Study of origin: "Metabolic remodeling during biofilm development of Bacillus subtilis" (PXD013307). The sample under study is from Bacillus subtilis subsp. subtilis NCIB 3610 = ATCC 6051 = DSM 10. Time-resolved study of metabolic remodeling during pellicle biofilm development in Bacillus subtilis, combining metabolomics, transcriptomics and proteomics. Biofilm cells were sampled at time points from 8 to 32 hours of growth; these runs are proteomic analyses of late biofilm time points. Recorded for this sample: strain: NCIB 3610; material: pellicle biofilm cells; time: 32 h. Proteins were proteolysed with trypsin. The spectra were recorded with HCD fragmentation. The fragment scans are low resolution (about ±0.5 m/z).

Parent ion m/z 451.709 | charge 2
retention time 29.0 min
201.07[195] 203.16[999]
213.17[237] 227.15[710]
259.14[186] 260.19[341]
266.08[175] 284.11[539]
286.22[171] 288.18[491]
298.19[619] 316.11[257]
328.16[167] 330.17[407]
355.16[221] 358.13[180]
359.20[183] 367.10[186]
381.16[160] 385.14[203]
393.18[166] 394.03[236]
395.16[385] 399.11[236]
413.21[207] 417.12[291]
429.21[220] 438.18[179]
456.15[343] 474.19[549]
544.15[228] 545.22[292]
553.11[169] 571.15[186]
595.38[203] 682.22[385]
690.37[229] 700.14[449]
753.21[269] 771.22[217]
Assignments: 203.16: y2 +AL, 429.21: y4 +PE, 288.18: b3 +TGE, 417.12: b4 +E, 474.19: b5 +G, 571.15: b6 +P, 700.14: b7 +E, 771.22: b8 +A, 399.11: b4-H2O, 456.15: b5-H2O, 553.11: b6-H2O, 682.22: b7-H2O, 753.21: b8-H2O, 260.19: a3
Sequence: TGEEGPEAL - 0.99
Modified residues: none
Theoretical neutral mass: 901.4029 Da
Intensity explained: 43%
Cleavages seen: 6 of 8
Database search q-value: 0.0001
Taxon: Bacillus subtilis
Precursor neutral mass: 901.403 Da
Stretches of unproven order: T1-E3